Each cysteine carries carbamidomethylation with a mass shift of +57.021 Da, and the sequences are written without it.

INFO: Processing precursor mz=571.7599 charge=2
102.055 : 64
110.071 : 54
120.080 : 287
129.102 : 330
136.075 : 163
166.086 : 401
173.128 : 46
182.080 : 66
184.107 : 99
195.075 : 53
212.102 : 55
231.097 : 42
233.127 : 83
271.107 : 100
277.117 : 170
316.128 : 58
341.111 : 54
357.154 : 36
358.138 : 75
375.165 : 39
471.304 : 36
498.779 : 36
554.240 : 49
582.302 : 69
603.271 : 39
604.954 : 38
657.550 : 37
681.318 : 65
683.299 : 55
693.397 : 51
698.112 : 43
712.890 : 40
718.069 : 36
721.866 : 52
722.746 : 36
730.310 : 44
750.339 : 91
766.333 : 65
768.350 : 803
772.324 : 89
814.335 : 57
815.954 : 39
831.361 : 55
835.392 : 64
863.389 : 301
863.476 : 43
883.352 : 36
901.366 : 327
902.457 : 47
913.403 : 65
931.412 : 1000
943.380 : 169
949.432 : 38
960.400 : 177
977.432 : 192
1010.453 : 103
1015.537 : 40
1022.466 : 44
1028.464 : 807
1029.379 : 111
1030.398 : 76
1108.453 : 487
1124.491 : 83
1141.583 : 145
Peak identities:
166.086 y1
681.318 y5
768.350 y6
931.412 y7
1028.464 y8
212.102 b2
375.165 b3
977.432 b8
277.117 y2-H2O
750.339 y6-H2O
913.403 y7-H2O
1010.453 y8-H2O
195.075 b2-NH3
357.154 b3-H2O
358.138 b3-NH3
730.310 b6-NH3
831.361 b7-NH3
960.400 b8-NH3
184.107 a2
949.432 a8
231.097 internal ET
102.055 immonium E
120.080 immonium F
136.075 immonium Y
Peptide candidates:
* NPYSRETEF 0.98
Mods: none; Chemical formula: C50H71N13O18; Monoisotopic mass: 1141.5040 Da; Mass error: +1.1 ppm; Explained intensity: 58%; Backbone bonds with an ion: 5 of 8; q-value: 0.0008; Order not fixed by the main ion series: R5-E8

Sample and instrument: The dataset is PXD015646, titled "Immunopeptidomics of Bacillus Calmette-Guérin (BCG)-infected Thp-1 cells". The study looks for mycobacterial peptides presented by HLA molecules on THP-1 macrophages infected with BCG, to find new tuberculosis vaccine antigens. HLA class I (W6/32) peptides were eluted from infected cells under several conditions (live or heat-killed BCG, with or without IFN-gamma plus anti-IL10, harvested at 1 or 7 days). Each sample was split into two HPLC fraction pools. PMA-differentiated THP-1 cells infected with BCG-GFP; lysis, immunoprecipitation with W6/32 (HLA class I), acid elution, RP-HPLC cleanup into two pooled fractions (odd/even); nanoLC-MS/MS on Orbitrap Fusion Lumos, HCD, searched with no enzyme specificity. Conditions of this sample: organism: Homo sapiens infected with Mycobacterium bovis BCG; strain: THP-1; material: macrophage-like cells (PMA-differentiated); treatment: infection with BCG-GFP; extract: HLA class I-bound peptides (W6/32 immunoprecipitation); fraction: pooled odd HPLC fractions. Digestion protocol: none (no protease). Instrument: Orbitrap Fusion Lumos.